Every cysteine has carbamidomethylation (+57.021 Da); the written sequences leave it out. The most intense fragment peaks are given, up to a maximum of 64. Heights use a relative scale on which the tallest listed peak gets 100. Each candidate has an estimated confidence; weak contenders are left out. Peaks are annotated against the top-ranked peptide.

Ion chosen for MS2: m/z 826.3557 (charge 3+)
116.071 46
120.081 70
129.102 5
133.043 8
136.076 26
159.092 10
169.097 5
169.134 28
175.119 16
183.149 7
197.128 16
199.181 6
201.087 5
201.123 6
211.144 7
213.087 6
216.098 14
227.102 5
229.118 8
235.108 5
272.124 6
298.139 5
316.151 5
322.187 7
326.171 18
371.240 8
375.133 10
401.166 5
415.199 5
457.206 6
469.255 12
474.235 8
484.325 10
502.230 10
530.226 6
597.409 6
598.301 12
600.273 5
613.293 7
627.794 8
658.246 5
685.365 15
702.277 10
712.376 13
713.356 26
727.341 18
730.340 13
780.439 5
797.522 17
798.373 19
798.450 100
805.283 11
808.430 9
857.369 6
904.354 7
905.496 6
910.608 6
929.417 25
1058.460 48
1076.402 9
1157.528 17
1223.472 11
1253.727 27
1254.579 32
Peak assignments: 120.081 -> Imm-F; 133.043 -> Imm-C(cam); 175.119 -> y1; 272.124 -> VGD internal; 322.187 -> y2; 326.171 -> PVE internal; 375.133 -> b3; 469.255 -> y3; 530.226 -> PEGM[Oxidation]V internal; 598.301 -> y4; 627.794 -> y10^2+; 658.246 -> b6; 727.341 -> y5; 798.373 -> y6; 805.283 -> b7; 904.354 -> b8; 929.417 -> y7; 1058.460 -> y8; 1076.402 -> b10; 1157.528 -> y9; 1223.472 -> b11; 1254.579 -> y10
Candidate: VDCPEGM[Oxidation]VGDFPVEMAEEFFR - 0.99
PTMs: oxidation on M7
Chemical formula: C108H157N25O36S3
Calculated mass: 2476.0385 Da
Precursor error: +2.7 ppm
Protein's organism: Dehalobacter restrictus
Measured neutral mass: 2476.045 Da
Residues the ladder does not order: V1-C3, P4-G6, G9-D10

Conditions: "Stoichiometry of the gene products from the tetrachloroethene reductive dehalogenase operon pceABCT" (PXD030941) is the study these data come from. The material is from Dehalobacter restrictus. For digestion, trypsin was used. The spectra come from Orbitrap Exploris 480, and fragmentation was by HCD.